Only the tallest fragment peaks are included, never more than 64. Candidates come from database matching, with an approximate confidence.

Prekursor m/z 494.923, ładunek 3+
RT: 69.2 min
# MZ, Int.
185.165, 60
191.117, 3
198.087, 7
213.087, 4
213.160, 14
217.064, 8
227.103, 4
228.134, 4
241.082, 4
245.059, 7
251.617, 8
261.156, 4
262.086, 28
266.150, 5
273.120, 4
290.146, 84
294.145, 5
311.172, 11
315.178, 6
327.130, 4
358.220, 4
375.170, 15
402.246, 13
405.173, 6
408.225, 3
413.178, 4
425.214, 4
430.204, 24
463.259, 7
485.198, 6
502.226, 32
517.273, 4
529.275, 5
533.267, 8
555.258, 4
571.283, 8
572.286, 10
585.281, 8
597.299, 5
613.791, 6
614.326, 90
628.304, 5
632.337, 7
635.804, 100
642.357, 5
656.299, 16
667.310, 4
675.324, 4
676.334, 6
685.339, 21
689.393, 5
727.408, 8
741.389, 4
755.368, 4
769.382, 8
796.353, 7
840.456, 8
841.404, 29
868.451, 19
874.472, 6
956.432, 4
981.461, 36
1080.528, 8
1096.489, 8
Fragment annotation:
290.146 y2 +DR
405.173 y3 +D
502.226 y4 +P
251.617 y4(2+)
841.404 y7 +PEL
956.432 y8 +D
585.281 y10(2+) +GR
635.804 y11(2+) +T
685.339 y12(2+) +V
213.160 b2 +LV
642.357 b6
868.451 b8 +PE
273.120 y2-NH3
485.198 y4-NH3
597.299 y5-H2O
676.334 y12-H2O(2+)
185.165 a2
840.456 a8
213.087 int DP
227.103 int PE
315.178 int TGR
430.204 int TGRD
Proposed peptide: LVTGRDPELPDDR - firm
Modified residues: none
Molecular formula: C62H103N19O23
Monoisotopic mass: 1481.7474 Da
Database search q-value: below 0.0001
From protein: Nudix/MutT family protein (CT1802, Q8KBI5)
Protein positions: 76-88

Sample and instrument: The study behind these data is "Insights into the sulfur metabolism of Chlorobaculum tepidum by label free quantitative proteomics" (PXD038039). Species of origin: Chlorobaculum tepidum TLS. Conditions of this sample: material: whole cell lysate; time: 40 hours post incubation. Peptides were produced with trypsin as the protease. Peptides were fragmented with HCD.